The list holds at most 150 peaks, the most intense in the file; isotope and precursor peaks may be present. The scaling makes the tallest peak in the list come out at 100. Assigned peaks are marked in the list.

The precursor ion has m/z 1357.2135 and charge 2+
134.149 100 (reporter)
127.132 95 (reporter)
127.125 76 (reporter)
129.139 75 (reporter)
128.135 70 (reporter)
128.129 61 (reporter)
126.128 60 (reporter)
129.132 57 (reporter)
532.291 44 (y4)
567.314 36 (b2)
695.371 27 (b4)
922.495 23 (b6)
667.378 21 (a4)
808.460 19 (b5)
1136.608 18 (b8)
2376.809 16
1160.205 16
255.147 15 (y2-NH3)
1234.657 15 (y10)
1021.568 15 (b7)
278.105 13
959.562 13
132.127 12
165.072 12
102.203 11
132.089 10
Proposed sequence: [+304.2071]-FDGALNVDLTEFQTNLVPYPR
Est. probability: 0.90
Modified residues: a TMTpro tag on the N-terminus
Elemental formula: C118[13C]7H190N28[15N]2O37
Monoisotopic mass: 2712.4084 Da
Bond coverage: 8 of 20
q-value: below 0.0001
Measured neutral mass: 2712.412 Da
Order not fixed by the main ion series: F1-D2, G3-A4, L9-E11, F12-V17, P18-R21

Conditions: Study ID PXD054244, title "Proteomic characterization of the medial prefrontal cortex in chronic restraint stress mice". Origin (species): Mus musculus. Recorded for this sample: material: medial prefrontal cortex. Proteolysis: trypsin. MS/MS acquired on Orbitrap Fusion Lumos.